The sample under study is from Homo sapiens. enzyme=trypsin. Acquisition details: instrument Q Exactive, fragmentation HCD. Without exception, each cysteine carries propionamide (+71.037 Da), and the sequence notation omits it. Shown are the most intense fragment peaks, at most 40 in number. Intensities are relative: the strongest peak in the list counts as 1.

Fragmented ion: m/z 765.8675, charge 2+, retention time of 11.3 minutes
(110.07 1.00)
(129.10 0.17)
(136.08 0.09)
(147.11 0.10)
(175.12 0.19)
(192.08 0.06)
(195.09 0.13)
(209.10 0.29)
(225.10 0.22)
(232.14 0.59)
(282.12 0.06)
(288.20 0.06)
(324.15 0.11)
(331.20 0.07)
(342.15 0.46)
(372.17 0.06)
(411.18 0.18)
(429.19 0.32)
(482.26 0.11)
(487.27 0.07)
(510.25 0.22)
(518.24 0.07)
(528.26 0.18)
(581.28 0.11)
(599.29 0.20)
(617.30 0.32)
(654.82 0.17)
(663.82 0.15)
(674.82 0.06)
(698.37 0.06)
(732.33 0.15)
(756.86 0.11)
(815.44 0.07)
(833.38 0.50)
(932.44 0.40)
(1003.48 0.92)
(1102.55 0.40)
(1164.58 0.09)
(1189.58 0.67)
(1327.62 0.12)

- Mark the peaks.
  110.07 imm(H) | 175.12 y1 | 195.09 int GH | 225.10 int HS | 232.14 y2 | 324.15 b3-H2O | 342.15 b3 | 411.18 b4-H2O | 429.19 b4 | 510.25 b5-H2O | 528.26 b5 | 581.28 b6-H2O | 599.29 b6 | 617.30 y6 | 654.82 y13-H2O^2 | 663.82 y13^2 | 732.33 y7 | 756.86 prec-H2O^2 | 833.38 y8 | 932.44 y9 | 1003.48 y10 | 1102.55 y11 | 1189.58 y12

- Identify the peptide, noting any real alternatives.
  FGHSVAVTDVNGDGR
Certainty: 0.99

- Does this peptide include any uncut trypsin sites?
  The peptide contains none.

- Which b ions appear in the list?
  b3, b4, b5 and b6.